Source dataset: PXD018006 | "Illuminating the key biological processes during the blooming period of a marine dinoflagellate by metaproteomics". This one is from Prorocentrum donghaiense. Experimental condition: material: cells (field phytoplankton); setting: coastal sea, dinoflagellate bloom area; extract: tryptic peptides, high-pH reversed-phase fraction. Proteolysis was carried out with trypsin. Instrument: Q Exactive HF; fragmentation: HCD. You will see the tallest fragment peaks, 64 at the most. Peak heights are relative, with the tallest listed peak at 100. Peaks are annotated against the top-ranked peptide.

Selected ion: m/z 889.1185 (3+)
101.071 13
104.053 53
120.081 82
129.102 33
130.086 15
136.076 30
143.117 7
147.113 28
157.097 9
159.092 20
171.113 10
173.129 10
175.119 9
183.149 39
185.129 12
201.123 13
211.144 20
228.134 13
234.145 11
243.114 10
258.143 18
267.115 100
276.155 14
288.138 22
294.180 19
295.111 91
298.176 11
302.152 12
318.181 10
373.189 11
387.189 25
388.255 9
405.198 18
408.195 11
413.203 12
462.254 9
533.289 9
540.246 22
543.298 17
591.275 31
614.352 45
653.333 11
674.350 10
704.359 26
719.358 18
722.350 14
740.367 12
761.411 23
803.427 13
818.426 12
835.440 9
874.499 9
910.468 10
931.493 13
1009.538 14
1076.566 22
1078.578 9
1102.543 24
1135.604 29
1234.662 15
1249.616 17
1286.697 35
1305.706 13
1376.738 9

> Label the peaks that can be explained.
{"y1": 147.11, "y2": 276.16, "y3": 405.20, "y4": 591.28, "y5": 704.36, "y6": 803.43, "y7": 931.49, "y9": 1102.54, "y10": 1249.62, "b2": 295.11, "b3": 408.20, "y1-18": 129.10, "y1-17": 130.09, "y2-18": 258.14, "y3-18": 387.19, "a2": 267.12, "internal LG-28": 143.12, "internal GV": 157.10, "internal LG": 171.11, "internal LS-28": 173.13, "internal IP-28": 183.15, "internal LS": 201.12, "internal IP": 211.14, "internal QV": 228.13, "internal PPV": 294.18, "internal PPVMD": 540.25, "internal PPVMDL": 653.33, "imm(Q)": 101.07, "imm(M)": 104.05, "imm(F)": 120.08, "imm(Y)": 136.08, "imm(W)": 159.09}

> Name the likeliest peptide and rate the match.
MYIPPVMDLSLGVFGNQVLWEEK [secure]